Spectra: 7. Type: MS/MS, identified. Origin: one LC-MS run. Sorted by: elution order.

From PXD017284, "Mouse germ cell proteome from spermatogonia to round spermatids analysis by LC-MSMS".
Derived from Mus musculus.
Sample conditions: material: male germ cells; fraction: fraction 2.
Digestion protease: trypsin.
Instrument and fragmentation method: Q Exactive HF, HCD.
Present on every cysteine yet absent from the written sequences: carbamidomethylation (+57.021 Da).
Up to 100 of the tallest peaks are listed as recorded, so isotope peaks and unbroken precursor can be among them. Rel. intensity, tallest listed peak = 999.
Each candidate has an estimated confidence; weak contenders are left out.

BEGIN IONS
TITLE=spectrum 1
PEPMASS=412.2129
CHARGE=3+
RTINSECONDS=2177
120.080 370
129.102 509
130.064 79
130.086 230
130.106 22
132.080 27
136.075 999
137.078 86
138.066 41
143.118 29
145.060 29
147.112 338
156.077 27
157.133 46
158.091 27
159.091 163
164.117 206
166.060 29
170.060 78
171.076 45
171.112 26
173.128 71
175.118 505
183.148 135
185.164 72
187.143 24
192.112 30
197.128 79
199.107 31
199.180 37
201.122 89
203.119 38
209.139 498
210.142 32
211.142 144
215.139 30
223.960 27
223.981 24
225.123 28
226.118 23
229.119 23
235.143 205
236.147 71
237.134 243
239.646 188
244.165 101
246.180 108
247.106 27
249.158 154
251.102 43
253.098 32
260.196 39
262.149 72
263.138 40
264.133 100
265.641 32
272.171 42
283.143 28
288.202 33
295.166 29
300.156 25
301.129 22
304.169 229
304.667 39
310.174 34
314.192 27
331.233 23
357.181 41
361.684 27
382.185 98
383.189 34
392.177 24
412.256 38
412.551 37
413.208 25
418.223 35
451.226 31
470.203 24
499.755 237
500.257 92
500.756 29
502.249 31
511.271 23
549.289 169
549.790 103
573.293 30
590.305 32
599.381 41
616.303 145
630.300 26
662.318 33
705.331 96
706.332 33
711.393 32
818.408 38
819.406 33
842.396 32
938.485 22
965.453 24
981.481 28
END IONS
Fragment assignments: 175.118 = y1, 239.646 = y3^2, 304.169 = y4^2, 361.684 = y5^2, 418.223 = y6^2, 499.755 = y7^2, 549.289 = y8^2, 237.134 = b2, 158.091 = y1-17, 314.192 = y2-17, 590.305 = y4-17, 295.166 = y4-18^2, 705.331 = y5-17, 818.408 = y6-17, 981.481 = y7-17, 382.185 = b3-18, 209.139 = a2, 201.122 = int. LD-28, 229.119 = int. LD, 235.143 = int. VY-28, 263.138 = int. VY, 120.080 = F immonium, 136.075 = Y immonium, 137.078 = Y immonium iso1, 210.142 = a2 iso1, 236.147 = int. VY-28 iso1, 304.667 = y4^2 iso1, 383.189 = b3-18 iso1, 500.257 = y7^2 iso1, 500.756 = y7^2 iso2, 549.790 = y8^2 iso1, 706.332 = y5-17 iso1, 819.406 = y6-17 iso1
Shortlist:
1) HVYLDEFRR (99%)
Chemical formula: C56H83N17O15; Share of listed intensity explained: 53%; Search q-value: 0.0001

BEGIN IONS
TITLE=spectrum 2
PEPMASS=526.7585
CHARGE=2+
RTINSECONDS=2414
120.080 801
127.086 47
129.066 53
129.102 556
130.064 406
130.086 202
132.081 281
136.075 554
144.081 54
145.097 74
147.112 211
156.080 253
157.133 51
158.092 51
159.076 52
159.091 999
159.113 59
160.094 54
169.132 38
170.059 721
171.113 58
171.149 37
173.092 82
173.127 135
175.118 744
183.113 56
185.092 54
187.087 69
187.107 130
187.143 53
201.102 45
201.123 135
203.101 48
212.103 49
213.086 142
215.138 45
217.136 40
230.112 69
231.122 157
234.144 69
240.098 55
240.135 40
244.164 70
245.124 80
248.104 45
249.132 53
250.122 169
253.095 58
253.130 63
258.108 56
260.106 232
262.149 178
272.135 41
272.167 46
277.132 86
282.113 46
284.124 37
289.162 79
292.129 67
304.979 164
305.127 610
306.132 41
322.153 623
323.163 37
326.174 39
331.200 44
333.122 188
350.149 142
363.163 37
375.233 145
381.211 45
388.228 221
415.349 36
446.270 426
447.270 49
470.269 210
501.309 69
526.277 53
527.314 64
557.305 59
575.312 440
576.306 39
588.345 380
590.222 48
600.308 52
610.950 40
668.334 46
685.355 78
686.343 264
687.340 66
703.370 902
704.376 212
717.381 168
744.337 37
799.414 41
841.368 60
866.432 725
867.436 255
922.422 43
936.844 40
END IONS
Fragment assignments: 175.118 = y1, 262.149 = y2, 375.233 = y3, 446.270 = y4, 575.312 = y5, 703.370 = y6, 866.432 = y7, 350.149 = b2, 158.092 = y1-17, 245.124 = y2-17, 557.305 = y5-18, 685.355 = y6-18, 686.343 = y6-17, 590.222 = b4-17, 322.153 = a2, 173.127 = int. LS-28, 183.113 = int. LS-18, 201.123 = int. LS, 230.112 = int. QE-28, 240.098 = int. QE-18, 258.108 = int. QE, 292.129 = int. YQ, 136.075 = Y immonium, 159.091 = W immonium, 160.094 = W immonium iso1, 447.270 = y4 iso1, 687.340 = y6-17 iso1, 704.376 = y6 iso1, 867.436 = y7 iso1
Shortlist:
1) WYQEALSR (99%)
Chemical formula: C48H69N13O14; Share of listed intensity explained: 47%; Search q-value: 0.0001; From protein: Pseudouridylate synthase PUS7L (Pus7l, Q8CE46)

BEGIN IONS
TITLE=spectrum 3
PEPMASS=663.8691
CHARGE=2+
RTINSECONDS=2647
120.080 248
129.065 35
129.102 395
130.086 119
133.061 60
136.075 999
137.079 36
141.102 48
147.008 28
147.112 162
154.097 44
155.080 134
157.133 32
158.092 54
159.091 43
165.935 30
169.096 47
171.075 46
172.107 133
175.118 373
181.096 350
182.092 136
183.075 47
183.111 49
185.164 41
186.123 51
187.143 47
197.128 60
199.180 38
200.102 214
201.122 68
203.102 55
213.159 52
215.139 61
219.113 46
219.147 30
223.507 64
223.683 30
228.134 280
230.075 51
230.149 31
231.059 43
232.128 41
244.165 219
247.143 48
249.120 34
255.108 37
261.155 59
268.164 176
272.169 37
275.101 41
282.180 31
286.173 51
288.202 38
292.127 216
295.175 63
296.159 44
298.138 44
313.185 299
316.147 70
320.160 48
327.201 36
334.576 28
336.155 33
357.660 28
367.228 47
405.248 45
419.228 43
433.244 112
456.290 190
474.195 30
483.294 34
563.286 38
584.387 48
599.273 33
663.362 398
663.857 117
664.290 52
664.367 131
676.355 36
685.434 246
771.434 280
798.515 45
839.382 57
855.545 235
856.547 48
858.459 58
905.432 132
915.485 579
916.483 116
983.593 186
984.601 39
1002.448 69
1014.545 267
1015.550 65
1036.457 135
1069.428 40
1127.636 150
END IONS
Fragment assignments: 175.118 = y1, 771.434 = y7, 858.459 = y8, 915.485 = y9, 1014.545 = y10, 1127.636 = y11, 200.102 = b2, 313.185 = b3, 158.092 = y1-17, 182.092 = b2-18, 183.075 = b2-17, 295.175 = b3-18, 296.159 = b3-17, 172.107 = a2, 916.483 = y9 iso1, 1015.550 = y10 iso1
Shortlist:
1) QALVGSPATVVER (99%)
Chemical formula: C57H99N17O19; Share of listed intensity explained: 27%; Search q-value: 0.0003; From protein: NUT family member 1 (Nutm1, Q8BHP2)

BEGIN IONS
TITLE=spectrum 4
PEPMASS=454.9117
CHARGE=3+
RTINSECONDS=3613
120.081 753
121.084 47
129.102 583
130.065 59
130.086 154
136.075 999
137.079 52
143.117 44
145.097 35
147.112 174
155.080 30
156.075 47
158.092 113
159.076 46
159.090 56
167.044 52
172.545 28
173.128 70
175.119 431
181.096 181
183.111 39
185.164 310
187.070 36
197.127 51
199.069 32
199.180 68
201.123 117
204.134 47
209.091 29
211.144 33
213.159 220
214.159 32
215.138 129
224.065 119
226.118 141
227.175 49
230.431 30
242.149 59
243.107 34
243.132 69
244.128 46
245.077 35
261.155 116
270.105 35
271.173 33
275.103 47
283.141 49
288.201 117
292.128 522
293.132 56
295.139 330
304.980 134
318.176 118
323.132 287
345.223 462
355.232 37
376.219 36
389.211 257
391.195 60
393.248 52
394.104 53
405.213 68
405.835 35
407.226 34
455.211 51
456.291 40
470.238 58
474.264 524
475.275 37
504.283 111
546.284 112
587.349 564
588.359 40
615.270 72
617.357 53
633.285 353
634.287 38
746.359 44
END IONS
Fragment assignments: 147.112 = y1, 261.155 = y2, 318.176 = y3, 389.211 = y4, 633.285 = y6, 746.359 = y7, 213.159 = b2, 376.219 = b3, 504.283 = b4, 617.357 = b5, 129.102 = y1-18, 130.086 = y1-17, 244.128 = y2-17, 615.270 = y6-18, 185.164 = a2, 243.107 = int. AGN, 355.232 = int. QII, 391.195 = int. VYQ, 405.213 = int. YQI, 136.075 = Y immonium, 137.079 = Y immonium iso1, 634.287 = y6 iso1
Shortlist:
1) LVYQIIEDAGNK (99%)
Chemical formula: C61H99N15O20; Share of listed intensity explained: 37%; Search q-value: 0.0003; From protein: DNA-directed RNA polymerase III subunit RPC6 (Polr3f, Q921X6)

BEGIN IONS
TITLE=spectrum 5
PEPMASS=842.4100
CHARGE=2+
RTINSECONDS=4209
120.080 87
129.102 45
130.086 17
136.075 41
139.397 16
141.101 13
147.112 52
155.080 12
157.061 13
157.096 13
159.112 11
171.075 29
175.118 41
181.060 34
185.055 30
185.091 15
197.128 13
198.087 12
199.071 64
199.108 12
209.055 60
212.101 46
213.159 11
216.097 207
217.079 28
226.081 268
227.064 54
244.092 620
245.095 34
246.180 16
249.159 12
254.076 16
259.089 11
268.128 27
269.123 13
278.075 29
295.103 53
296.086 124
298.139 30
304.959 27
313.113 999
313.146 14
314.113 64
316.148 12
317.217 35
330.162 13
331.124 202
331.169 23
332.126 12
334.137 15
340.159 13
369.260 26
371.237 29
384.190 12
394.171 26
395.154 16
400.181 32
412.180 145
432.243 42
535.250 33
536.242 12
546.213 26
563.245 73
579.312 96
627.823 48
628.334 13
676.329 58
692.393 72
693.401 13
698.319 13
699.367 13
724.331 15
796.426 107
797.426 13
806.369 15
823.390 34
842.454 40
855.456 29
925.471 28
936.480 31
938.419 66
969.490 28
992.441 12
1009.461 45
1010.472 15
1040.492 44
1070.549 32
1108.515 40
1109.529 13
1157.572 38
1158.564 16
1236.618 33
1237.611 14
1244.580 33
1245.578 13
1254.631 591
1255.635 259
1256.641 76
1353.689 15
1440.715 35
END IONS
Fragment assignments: 147.112 = y1, 246.180 = y2, 317.217 = y3, 432.243 = y4, 579.312 = y5, 692.393 = y6, 855.456 = y7, 1070.549 = y9, 1157.572 = y10, 1254.631 = y11, 627.823 = y11^2, 1353.689 = y12, 244.092 = b2, 331.124 = b3, 129.102 = y1-18, 130.086 = y1-17, 1236.618 = y11-18, 226.081 = b2-18, 227.064 = b2-17, 313.113 = b3-18, 412.180 = b4-18, 216.097 = a2, 157.096 = int. PS-28, 185.091 = int. PS, 197.128 = int. VP, 199.071 = int. ES-18, 217.079 = int. ES, 298.139 = int. ESV-18, 316.148 = int. ESV, 334.137 = int. FDA, 400.181 = int. PSTN, 563.245 = int. PSTNY, 676.329 = int. PSTNYL, 120.080 = F immonium, 136.075 = Y immonium, 245.095 = b2 iso1, 314.113 = b3-18 iso1, 332.126 = b3 iso1, 693.401 = y6 iso1, 1237.611 = y11-18 iso1, 1255.635 = y11 iso1, 1256.641 = y11 iso2
Shortlist:
1) NESVPSTNYLFDAVK (99%)
Chemical formula: C75H114N18O26; Share of listed intensity explained: 75%; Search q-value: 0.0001; From protein: Cohesin subunit SA-3 (Stag3, O70576)

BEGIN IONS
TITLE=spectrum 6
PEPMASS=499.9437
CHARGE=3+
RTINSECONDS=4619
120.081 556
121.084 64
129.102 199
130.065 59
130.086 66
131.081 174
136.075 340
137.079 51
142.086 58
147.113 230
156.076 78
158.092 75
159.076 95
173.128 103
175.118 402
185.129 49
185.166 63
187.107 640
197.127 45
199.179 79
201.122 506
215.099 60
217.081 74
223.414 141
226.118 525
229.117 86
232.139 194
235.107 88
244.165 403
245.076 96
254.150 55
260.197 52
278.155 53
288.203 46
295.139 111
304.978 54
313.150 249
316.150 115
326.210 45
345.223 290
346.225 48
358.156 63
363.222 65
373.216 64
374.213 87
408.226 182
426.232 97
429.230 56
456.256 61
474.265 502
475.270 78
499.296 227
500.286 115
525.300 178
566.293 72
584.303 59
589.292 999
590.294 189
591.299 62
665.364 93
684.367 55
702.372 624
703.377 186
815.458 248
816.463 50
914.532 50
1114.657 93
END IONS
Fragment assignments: 175.118 = y1, 232.139 = y2, 345.223 = y3, 474.265 = y4, 589.292 = y5, 702.372 = y6, 815.458 = y7, 914.532 = y8, 159.076 = b2, 584.303 = b6, 158.092 = y1-17, 456.256 = y4-18, 684.367 = y6-18, 566.293 = b6-18, 665.364 = b7-18, 131.081 = a2, 173.128 = int. SL-28, 201.122 = int. SL, 217.081 = int. DE-28, 226.118 = int. PQ, 229.117 = int. LD, 245.076 = int. DE, 295.139 = int. SPQ-18, 313.150 = int. SPQ, 426.232 = int. PQSL, 525.300 = int. PQSLV, 346.225 = y3 iso1, 475.270 = y4 iso1, 590.294 = y5 iso1, 591.299 = y5 iso2, 703.377 = y6 iso1, 816.463 = y7 iso1
Shortlist:
1) ASPQSLVILDELGR (99%)
Chemical formula: C65H112N18O22; Share of listed intensity explained: 59%; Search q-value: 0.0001; From protein: DNA mismatch repair protein Msh3 (Msh3, P13705)

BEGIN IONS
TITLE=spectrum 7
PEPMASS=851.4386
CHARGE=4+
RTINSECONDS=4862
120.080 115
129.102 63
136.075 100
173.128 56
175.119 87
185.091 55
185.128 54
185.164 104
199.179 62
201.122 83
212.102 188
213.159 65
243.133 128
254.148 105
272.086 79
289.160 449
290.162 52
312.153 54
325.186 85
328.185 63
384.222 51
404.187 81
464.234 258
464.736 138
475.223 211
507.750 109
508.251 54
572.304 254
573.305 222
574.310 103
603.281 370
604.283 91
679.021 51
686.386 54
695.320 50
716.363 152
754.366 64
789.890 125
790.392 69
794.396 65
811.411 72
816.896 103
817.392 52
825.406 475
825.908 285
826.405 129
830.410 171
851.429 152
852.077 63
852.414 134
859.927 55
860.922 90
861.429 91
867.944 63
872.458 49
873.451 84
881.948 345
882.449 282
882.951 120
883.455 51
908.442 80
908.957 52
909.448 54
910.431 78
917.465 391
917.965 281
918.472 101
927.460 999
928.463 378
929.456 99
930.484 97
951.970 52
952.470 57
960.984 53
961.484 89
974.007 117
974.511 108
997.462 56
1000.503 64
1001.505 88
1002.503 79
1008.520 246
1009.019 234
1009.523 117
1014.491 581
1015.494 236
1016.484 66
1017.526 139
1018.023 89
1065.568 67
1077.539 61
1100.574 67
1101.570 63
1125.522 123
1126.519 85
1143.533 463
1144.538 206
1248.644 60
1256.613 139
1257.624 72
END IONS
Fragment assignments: 175.119 = y1, 289.160 = y2, 404.187 = y3, 475.223 = y4, 603.281 = y5, 716.363 = y6, 830.410 = y7, 927.460 = y8, 464.234 = y8^2, 1014.491 = y9, 507.750 = y9^2, 1143.533 = y10, 1256.613 = y11, 213.159 = b2, 328.185 = b3, 794.396 = b7, 908.442 = b8, 754.366 = b13^2, 789.890 = b14^2, 825.406 = b15^2, 881.948 = b16^2, 917.465 = b17^2, 974.007 = b18^2, 1017.526 = b19^2, 910.431 = y8-17, 997.462 = y9-17, 1125.522 = y10-18, 816.896 = b15-17^2, 908.957 = b17-17^2, 1008.520 = b19-18^2, 185.164 = a2, 173.128 = int. LS-28, 185.091 = int. SP, 185.128 = int. AI, 201.122 = int. LS, 212.102 = int. PN, 243.133 = int. LE, 325.186 = int. PNI, 384.222 = int. LQAA, 290.162 = y2 iso1, 464.736 = y8^2 iso1, 508.251 = y9^2 iso1, 604.283 = y5 iso1, 790.392 = b14^2 iso1, 817.392 = b15-17^2 iso1, 825.908 = b15^2 iso1, 826.405 = b15^2 iso2, 882.449 = b16^2 iso1, 882.951 = b16^2 iso2, 883.455 = b16^2 iso3, 909.448 = b8 iso1, 917.965 = b17^2 iso1, 918.472 = b17^2 iso2, 928.463 = y8 iso1, 974.511 = b18^2 iso1, 1009.019 = b19-18^2 iso1, 1009.523 = b19-18^2 iso2, 1015.494 = y9 iso1, 1018.023 = b19^2 iso1, 1126.519 = y10-18 iso1, 1144.538 = y10 iso1, 1257.624 = y11 iso1
Shortlist:
1) VIDLTHDNKDDLQAAIALSLLESPNIQADNR (99%)
Chemical formula: C145H240N42O52; Share of listed intensity explained: 77%; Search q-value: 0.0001; From protein: Ubiquitin carboxyl-terminal hydrolase 28 (Usp28, Q5I043)